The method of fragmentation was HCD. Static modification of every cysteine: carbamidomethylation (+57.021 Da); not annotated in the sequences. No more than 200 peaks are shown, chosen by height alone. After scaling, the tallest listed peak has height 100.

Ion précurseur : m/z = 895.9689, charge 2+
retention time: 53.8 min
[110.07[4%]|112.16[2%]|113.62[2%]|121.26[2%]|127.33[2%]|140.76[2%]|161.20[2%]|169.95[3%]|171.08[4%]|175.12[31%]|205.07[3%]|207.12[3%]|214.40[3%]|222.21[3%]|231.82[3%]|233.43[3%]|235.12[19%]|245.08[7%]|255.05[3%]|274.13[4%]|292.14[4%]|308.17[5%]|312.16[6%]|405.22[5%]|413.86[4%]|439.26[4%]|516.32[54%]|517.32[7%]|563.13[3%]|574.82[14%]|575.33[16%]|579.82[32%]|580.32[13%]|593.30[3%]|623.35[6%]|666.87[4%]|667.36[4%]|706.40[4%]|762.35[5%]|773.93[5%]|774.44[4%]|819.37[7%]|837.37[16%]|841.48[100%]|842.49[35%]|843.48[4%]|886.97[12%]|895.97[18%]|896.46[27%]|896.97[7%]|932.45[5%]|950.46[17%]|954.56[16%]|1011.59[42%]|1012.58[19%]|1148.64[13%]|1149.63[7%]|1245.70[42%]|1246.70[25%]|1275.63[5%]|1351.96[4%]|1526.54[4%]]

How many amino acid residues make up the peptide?
16 residues.

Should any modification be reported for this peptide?
No, there is none to report.

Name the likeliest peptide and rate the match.
* EDITSPHGIPLDLLDR, confident, 99%

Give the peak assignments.
110.07 -> imm(H) | 175.12 -> y1 | 207.12 -> PH-CO internal | 235.12 -> PH internal | 245.08 -> b2 | 292.14 -> PHG internal | 308.17 -> HGI internal | 405.22 -> PHGI internal | 516.32 -> y4 | 517.32 -> y4 iso1 | 574.82 -> y10^2+ | 575.33 -> y10^2+ iso1 | 666.87 -> y12^2+ | 773.93 -> y14^2+ | 774.44 -> y14^2+ iso1 | 819.37 -> b8-H2O | 837.37 -> b8 | 841.48 -> y7 | 842.49 -> y7 iso1 | 886.97 -> precursor-H2O^2+ | 895.97 -> precursor^2+ | 932.45 -> b9-H2O | 950.46 -> b9 | 954.56 -> y8 | 1011.59 -> y9 | 1148.64 -> y10 | 1149.63 -> y10 iso1 | 1245.70 -> y11 | 1246.70 -> y11 iso1 | 1275.63 -> b12

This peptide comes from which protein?
RuvB-like 1 (RUVBL1, Q9Y265), residues 342 to 357.

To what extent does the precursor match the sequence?
The error is +1.2 ppm, given a calculated m/z of 895.9678.

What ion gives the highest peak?
The ion observed at m/z 841.48 is y7. It represents the last 7 residues (PLDLLDR), charge 1+.

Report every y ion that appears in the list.
y1, y4, y7, y8, y9, y10, y11, y12 and y14.